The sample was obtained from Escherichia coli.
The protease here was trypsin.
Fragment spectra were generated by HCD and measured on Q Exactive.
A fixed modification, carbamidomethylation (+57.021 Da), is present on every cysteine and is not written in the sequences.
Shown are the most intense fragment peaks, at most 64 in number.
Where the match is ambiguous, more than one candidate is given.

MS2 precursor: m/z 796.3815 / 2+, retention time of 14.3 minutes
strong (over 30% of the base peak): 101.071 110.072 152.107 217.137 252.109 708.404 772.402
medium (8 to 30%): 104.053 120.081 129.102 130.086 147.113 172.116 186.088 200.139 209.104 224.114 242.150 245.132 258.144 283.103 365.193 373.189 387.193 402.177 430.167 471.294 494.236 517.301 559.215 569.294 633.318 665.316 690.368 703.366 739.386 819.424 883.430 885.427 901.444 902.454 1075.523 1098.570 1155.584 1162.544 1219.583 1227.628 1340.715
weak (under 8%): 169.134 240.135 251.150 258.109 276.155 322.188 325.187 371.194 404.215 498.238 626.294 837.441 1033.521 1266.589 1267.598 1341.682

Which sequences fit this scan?
MIQGGGFEPGM[Oxidation]K[Crotonyl]QK
Reliability: 85%

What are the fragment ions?
147.113 [y1], 471.294 [y3], 772.402 [y6], 901.444 [y7], 1162.544 [y10], 1219.583 [y11], 245.132 [b2], 373.189 [b3], 129.102 [y1-H2O], 130.086 [y1-NH3], 258.144 [y2-NH3], 708.404 [y6-CH4SO], 883.430 [y7-H2O], 1155.584 [y11-CH4SO], 665.316 [y12-H2O^2], 217.137 [a2], 498.238 [int. PGM[Oxidation]K[Crotonyl]], 626.294 [int. PGM[Oxidation]K[Crotonyl]Q], 101.071 [immonium Q], 104.053 [immonium M], 120.081 [immonium F]

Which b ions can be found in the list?
b2 and b3.